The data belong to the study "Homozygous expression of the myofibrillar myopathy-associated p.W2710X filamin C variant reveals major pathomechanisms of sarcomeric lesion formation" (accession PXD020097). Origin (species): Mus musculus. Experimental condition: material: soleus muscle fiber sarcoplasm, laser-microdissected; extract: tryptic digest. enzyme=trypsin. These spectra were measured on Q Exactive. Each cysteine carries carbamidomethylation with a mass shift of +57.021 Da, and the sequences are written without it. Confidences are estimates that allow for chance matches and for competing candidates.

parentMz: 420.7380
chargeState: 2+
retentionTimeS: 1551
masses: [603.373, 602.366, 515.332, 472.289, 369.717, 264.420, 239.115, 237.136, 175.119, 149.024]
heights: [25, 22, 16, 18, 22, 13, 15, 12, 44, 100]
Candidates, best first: {"THSLNIR": "highly likely, 95%"}
Formula: C35H61N13O11
Calculated mass: 839.4613 Da
Explained intensity: 34%
Backbone bonds with an ion: 3 of 6
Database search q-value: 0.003
Precursor neutral mass: 839.461 Da
Order not fixed by the main ion series: T1-H2, L4-I6
Fragment annotation: 175.119 y(1), 515.332 y(4), 602.366 y(5), 239.115 b(2)